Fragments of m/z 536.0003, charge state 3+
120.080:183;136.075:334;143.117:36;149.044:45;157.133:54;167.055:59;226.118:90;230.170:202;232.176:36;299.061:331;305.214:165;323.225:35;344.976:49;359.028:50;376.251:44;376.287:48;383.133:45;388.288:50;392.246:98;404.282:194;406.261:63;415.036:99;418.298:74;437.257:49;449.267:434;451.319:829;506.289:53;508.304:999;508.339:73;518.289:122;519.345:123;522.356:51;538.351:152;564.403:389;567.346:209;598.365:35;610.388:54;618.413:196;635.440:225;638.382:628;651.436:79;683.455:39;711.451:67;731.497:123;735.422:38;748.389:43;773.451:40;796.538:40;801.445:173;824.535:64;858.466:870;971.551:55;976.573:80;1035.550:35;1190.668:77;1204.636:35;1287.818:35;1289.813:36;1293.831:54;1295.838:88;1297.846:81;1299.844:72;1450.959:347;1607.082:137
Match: (tmtpro)-VYAYGLALK(tmtpro)
Confidence: confident, 99%
PTMs: a TMTpro tag on the N-terminus and a TMTpro tag on K9
Formula: C65[13C]14H126N12[15N]4O18
Calculated mass: 1604.9787 Da
Precursor error: +0.2 ppm
Cleavages seen: 8 of 8
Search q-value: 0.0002
From protein: ADP-sugar pyrophosphatase (Nudt5, Q9JKX6)
Position in protein: 196-204
Stretches of unproven order: none
Fragment annotation:
m/z 451.32: y1
m/z 564.40: y2
m/z 635.44: y3
m/z 404.28: b1
m/z 567.35: b2
m/z 638.38: b3
m/z 801.45: b4
m/z 858.47: b5
m/z 971.55: b6
m/z 618.41: y3-NH3
m/z 731.50: y4-NH3
m/z 376.29: a1
m/z 610.39: a3
m/z 773.45: a4
m/z 136.08: Y immonium
m/z 305.21: tag ion

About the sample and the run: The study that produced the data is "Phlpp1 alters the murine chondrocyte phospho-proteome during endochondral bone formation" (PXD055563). This one is from Mus musculus. Recorded for this sample: material: chondrocytes; extract: total protein (unenriched); fraction: 10. Proteins were subjected to digestion with trypsin. Source instrument: Orbitrap Fusion Lumos.